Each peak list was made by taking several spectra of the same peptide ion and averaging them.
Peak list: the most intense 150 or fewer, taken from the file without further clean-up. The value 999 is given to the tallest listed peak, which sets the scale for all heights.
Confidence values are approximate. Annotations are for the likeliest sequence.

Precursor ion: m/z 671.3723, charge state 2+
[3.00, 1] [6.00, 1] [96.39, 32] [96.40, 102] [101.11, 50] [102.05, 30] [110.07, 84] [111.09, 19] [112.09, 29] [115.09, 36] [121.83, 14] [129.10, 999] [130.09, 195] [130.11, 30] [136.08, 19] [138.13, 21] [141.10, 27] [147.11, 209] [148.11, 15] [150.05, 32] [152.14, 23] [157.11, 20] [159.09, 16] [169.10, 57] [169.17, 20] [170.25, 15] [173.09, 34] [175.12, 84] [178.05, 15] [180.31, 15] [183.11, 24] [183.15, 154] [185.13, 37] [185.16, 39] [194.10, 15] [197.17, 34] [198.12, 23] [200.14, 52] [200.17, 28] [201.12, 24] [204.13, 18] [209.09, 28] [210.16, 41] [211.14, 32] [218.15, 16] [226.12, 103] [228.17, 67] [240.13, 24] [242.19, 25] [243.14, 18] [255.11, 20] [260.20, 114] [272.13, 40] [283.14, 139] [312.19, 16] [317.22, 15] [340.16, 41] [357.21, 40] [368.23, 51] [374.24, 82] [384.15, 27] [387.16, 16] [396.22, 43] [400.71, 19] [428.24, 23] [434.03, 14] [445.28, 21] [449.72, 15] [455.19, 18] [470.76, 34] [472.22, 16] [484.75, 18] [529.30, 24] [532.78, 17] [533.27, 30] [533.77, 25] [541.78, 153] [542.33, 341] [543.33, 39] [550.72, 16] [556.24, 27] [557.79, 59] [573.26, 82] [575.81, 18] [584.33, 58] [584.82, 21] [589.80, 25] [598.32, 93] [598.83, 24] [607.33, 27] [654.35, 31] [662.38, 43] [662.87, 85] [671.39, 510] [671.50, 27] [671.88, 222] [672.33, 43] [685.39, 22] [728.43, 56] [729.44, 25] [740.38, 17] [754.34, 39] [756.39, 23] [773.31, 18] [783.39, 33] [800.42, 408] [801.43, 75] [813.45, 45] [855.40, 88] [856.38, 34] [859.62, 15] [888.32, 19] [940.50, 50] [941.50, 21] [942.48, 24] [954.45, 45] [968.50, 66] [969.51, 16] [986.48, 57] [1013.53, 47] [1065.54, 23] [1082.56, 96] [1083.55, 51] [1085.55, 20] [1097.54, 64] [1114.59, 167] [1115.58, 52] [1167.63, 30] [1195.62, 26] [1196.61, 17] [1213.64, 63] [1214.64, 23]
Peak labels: a(1) (101.11), Imm-E (102.05), y(1)-H2O (129.10), y(1)-NH3 (130.09), y(1)-H2O isotope (130.11), y(1) (147.11), y(1) isotope (148.11), a(2) (200.17), b(2)-H2O (210.16), b(2)-NH3 (211.14), b(2) (228.17), y(2)-H2O (242.19), y(2) (260.20), y(3)-NH3 (357.21), y(3) (374.24), y(4)-NH3 (428.24), y(4) (445.28), b(10)^2 (484.75), y(5)-NH3 (529.30), b(11)-H2O^2 (532.78), b(11)-NH3^2 (533.27), b(11)-NH3^2 isotope (533.77), b(11)^2 (541.78), y(11)^2 (557.79), b(12)-NH3^2 (589.80), b(12)^2 (598.32), b(12)^2 isotope (598.83), y(12)^2 (607.33), parent-H2O^2 (662.38), parent-NH3^2 (662.87), a(10) (940.50), a(10) isotope (941.50), b(10) (968.50), b(10) isotope (969.51), b(11)-NH3 (1065.54), b(11) (1082.56), b(11) isotope (1083.55), y(11)-NH3 (1097.54), y(11) (1114.59), y(11) isotope (1115.58), a(12) (1167.63), b(12) (1195.62), b(12) isotope (1196.61), y(12) (1213.64), y(12) isotope (1214.64)
Assignment: KVAGVDPETANIK
Certainty: very strong, 99%
Order not fixed by the main ion series: A3-T9

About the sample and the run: Material from Escherichia coli was analysed. Fragmented by HCD.